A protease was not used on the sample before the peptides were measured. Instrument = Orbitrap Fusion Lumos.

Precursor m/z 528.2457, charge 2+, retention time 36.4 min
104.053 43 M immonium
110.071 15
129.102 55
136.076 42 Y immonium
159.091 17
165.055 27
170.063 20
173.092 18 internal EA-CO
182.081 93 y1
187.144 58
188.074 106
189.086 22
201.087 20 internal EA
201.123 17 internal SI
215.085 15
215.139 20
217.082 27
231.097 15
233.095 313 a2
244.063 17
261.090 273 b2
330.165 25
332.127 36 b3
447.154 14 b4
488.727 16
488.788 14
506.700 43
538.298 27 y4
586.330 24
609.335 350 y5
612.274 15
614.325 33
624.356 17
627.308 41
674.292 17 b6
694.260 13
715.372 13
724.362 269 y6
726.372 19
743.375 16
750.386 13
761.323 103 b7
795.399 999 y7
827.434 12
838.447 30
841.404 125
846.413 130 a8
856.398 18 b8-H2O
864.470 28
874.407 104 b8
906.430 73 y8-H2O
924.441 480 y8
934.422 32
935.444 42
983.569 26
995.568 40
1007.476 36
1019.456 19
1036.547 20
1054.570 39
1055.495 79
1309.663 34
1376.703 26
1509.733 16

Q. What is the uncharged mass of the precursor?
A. First m/z − 1.00728, then × 2: 1054.477 Da.

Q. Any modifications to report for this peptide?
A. None to report.

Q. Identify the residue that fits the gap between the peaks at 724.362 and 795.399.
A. The distance between the peaks is 71.037, which fits the residue mass of alanine (A), 71.037.

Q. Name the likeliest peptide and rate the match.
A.
  MEADARSIY (0.99)

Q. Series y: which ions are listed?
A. y1, y4, y5, y6, y7 and y8.

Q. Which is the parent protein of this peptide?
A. Polyadenylate-binding protein 2 (PABPN1, Q86U42), residues 167 to 175.

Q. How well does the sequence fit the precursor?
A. The theoretical m/z is 528.2449, which gives an error of +1.4 ppm.

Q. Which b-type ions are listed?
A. b2, b3, b4, b6, b7 and b8.